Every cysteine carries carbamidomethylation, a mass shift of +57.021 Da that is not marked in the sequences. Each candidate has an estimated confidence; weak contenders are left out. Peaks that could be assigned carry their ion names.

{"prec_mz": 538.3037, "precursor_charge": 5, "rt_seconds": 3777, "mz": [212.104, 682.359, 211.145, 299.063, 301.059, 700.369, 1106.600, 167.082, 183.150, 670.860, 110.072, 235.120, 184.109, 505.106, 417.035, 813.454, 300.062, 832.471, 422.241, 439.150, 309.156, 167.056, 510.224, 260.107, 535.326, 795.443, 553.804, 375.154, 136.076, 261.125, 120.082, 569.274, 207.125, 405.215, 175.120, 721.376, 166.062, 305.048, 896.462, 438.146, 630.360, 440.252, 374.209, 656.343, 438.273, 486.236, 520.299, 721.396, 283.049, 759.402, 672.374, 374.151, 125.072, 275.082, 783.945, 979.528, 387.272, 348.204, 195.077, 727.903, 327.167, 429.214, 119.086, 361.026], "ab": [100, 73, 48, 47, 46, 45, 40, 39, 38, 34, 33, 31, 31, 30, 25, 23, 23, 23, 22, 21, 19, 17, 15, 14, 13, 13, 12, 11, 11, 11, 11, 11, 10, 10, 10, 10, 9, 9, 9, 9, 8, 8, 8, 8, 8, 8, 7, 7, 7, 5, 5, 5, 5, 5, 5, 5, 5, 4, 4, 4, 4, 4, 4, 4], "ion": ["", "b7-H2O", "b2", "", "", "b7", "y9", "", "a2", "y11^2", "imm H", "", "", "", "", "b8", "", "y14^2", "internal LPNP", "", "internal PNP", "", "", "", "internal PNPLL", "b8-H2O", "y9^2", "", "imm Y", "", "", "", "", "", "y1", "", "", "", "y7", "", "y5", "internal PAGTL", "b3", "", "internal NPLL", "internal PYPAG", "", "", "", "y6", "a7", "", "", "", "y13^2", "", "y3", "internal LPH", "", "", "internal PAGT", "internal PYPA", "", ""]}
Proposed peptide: IPYPAGTLPNPLLPHPLHENEVLR (firm)
Molecular formula: C125H195N33O33 | Calculated monoisotopic mass: 2686.4595 Da | Intensity explained: 47% | Bond coverage: 13 of 23 | Protein match: Atrophin-1 (ATN1, P54259) | Location: 1092-1115 | Species: Homo sapiens | Precursor neutral mass: 2686.482 Da | Stretches of unproven order: I1-P2, P4-T7, P9-N10, P14-H15, P16-L17, N20-E21, V22-L23

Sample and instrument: This sample is of Homo sapiens origin. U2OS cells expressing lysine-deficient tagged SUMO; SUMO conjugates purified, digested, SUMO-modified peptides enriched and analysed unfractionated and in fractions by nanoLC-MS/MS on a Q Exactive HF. Sample details: strain: U2OS; material: cells; method: Q Exactive HF; fraction: F3. Proteolytic enzyme: trypsin. How were the ions fragmented? By HCD.